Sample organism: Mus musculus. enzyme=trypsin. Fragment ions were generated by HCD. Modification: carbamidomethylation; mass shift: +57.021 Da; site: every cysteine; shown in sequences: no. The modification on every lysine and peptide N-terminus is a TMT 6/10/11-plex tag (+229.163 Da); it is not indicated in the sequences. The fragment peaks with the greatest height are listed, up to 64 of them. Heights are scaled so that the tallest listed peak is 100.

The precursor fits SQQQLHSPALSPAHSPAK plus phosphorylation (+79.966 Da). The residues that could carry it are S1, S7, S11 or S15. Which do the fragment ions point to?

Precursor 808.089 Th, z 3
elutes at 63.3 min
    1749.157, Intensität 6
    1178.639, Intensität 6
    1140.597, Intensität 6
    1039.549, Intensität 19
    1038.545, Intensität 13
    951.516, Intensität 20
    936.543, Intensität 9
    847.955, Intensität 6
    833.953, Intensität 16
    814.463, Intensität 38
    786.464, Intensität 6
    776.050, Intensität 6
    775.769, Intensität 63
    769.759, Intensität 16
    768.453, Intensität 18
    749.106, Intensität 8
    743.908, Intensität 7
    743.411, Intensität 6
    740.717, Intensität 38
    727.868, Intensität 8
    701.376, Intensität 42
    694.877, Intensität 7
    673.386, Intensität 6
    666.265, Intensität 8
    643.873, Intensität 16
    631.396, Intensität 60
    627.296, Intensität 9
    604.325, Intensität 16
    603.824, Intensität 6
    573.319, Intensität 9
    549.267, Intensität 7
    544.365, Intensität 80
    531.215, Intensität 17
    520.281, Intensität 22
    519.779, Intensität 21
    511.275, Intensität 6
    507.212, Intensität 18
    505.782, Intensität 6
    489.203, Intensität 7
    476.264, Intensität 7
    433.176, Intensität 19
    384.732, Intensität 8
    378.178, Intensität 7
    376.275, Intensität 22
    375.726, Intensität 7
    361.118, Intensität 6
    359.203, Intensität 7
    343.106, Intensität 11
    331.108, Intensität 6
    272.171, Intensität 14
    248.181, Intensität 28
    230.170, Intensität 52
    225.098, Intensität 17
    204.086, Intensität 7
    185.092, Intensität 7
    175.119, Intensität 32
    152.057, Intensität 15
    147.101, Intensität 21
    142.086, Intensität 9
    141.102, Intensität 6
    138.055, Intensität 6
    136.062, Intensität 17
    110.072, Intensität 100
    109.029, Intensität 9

The peptide is SQQQLHSPALS(ph)PAHSPAK, with the modification on S11. Ion(s) b7^2 at 519.779, b9^2 at 603.824 and b7 at 1038.545: match for S11, no match for S7. When tested against y4 at 631.396, y5 at 768.453 and y7 at 936.543, the placement at S11 holds and the placement at S15 does not. b7^2 at 519.779, b4 at 701.376 and b5 at 814.463: consistent with S11, not with S1.

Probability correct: 0.90
Explained peaks: {"110.07": "immonium H", "185.09": "SP internal", "225.10": "HS internal", "230.17": "cleaved tag", "375.73": "y5-18^2", "376.28": "y1", "384.73": "y5^2", "476.26": "b6^2", "519.78": "b7^2", "520.28": "b7^2 isotope", "544.37": "y3", "573.32": "b3", "603.82": "b9^2", "631.40": "y4", "643.87": "y11-98^2", "673.39": "a4", "694.88": "b11-98^2", "701.38": "b4", "727.87": "y12-17^2", "743.41": "b12-98^2", "743.91": "b12-98^2 isotope", "768.45": "y5", "786.46": "a5", "814.46": "b5", "936.54": "y7", "951.52": "b6", "1038.55": "b7"}